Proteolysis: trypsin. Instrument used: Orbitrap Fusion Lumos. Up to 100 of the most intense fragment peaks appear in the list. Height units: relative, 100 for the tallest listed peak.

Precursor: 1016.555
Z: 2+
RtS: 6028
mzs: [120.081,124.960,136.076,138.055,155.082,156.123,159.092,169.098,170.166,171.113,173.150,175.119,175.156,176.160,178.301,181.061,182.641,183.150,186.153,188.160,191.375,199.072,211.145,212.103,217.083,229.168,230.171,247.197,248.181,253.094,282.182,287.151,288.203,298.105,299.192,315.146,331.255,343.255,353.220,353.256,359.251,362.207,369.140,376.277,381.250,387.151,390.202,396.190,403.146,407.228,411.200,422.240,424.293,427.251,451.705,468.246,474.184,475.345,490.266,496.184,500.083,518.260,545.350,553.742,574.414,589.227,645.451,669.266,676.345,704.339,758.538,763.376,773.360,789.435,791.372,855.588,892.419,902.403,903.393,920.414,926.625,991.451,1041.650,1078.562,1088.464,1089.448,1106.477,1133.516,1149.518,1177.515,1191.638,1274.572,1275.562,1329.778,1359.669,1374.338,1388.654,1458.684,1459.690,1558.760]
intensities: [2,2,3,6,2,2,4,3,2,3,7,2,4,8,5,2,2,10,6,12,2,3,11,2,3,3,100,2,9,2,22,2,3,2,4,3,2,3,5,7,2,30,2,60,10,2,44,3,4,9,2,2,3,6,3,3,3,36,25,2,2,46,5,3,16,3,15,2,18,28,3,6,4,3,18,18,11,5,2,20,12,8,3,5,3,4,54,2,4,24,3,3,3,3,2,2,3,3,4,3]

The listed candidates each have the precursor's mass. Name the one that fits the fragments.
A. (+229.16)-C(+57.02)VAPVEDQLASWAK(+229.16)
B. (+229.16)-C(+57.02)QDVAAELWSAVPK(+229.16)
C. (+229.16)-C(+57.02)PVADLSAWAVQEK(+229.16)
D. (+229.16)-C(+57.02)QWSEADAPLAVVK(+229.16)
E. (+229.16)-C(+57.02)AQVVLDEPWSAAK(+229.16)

Which one? D, (+229.16)-C(+57.02)QWSEADAPLAVVK(+229.16).

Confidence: very strong, 99%
Peak labels:
  159.092 imm(W)
  169.098 internal AP
  171.113 internal AV
  183.150 internal PL-28
  199.072 internal SE-18
  211.145 internal PL
  217.083 internal SE
  230.171 whole tag
  282.182 internal APL
  287.151 internal QW-28
  315.146 internal QW
  353.220 internal APLA
  359.251 y1-17
  362.207 a1
  376.277 y1
  381.250 internal PLAV
  387.151 internal EADA
  390.202 b1
  403.146 internal SEAD
  475.345 y2
  490.266 a2
  518.260 b2
  574.414 y3
  645.451 y4
  676.345 a3
  704.339 b3
  758.538 y5
  763.376 a4
  773.360 b4-18
  791.372 b4
  855.588 y6
  892.419 a5
  902.403 b5-18
  903.393 b5-17
  920.414 b5
  926.625 y7
  991.451 b6
  1041.650 y8
  1088.464 b7-18
  1089.448 b7-17
  1106.477 b7
  1149.518 a8
  1177.515 b8
  1274.572 b9
  1458.684 b11
  1459.690 b11 isotope